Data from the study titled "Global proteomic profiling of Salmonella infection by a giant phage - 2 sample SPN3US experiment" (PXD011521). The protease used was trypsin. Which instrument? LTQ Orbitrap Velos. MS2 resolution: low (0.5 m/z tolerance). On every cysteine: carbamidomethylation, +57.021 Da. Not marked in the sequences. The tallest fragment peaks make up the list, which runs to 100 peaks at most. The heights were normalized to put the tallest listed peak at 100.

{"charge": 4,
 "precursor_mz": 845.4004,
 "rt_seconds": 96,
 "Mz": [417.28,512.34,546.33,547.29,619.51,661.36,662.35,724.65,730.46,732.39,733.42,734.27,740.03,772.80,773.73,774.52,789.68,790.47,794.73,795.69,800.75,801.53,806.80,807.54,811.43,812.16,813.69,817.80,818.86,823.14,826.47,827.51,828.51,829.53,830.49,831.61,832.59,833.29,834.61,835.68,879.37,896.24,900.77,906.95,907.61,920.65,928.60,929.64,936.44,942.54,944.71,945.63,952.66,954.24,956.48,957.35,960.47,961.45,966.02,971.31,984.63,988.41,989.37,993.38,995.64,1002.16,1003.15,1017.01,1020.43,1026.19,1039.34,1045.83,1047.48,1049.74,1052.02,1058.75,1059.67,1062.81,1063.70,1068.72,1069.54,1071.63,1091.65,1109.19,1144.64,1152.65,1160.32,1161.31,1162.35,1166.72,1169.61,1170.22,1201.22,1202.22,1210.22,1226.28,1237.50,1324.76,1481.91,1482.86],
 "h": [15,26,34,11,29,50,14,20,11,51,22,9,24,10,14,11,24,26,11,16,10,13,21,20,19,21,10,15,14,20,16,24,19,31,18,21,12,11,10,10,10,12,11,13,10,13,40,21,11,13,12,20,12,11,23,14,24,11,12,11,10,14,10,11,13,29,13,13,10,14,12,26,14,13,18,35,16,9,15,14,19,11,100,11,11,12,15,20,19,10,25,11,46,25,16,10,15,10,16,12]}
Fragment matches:
  417.28 y3
  512.34 b5
  546.33 y4
  547.29 y4 iso1
  619.51 b12^2
  661.36 y5
  662.35 y5 iso1
  724.65 b14^2
  732.39 y6
  733.42 y6 iso1
  920.65 b17^2
  960.47 y8
  961.45 y8 iso1
  1002.16 b18^2
  1047.48 y9
  1058.75 b19^2
  1071.63 y18^2
  1109.19 b20^2
  1166.72 b21^2
  1201.22 b22-18^2
  1210.22 b22^2
  1481.91 b27^2
Top candidate: ILDAVPAGHDFTPLMTCYLTDSLDADELER [very high, 99%]
PTMs: only the fixed ones
Monoisotopic mass: 3377.5796 Da
Precursor error: -2.1 ppm
Matched intensity: 28%
Cleavages seen: 13 of 29